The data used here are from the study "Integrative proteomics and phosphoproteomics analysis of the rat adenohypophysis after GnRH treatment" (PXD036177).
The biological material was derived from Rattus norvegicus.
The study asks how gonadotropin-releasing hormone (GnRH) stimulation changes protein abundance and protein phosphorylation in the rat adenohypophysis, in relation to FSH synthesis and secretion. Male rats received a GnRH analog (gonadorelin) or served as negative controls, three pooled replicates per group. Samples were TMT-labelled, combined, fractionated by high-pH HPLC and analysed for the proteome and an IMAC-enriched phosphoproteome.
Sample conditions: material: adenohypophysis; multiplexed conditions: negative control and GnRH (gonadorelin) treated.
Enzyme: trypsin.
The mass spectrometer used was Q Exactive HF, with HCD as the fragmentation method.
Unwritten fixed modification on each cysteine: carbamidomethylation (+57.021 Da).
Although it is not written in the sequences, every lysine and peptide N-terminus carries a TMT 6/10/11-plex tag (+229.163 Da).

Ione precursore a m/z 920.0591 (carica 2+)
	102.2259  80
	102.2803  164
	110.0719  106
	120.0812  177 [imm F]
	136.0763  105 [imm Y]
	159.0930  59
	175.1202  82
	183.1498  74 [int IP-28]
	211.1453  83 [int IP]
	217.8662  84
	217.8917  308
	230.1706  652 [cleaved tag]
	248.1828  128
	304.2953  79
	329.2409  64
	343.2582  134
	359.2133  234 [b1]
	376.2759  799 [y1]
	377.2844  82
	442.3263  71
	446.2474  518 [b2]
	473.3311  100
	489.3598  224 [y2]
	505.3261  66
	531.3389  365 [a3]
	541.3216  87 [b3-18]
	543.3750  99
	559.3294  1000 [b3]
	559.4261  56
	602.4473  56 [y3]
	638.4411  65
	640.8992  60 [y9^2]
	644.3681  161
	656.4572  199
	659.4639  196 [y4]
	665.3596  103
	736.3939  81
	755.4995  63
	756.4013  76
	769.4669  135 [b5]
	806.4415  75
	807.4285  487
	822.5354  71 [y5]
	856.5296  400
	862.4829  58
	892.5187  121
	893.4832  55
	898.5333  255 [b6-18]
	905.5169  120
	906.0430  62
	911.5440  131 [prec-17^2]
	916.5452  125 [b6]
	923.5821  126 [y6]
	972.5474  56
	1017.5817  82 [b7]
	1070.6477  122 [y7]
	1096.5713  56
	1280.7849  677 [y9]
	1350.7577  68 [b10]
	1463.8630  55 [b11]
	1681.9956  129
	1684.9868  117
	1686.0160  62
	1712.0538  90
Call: ESIPLFTYGLIK
ID confidence: 99%
Other contenders: -
Mods: only the fixed ones
Molecular formula: C83[13C]8H145N15[15N]2O22
Error: +4.2 ppm
Intensity explained: 60%
Source protein: Opposite strand transcription unit to Stag3 (Castor2, A6J0K8)
Protein positions: 18-29
Precursor neutral mass: 1838.104 Da
Order not shown by the fragments: P4-L5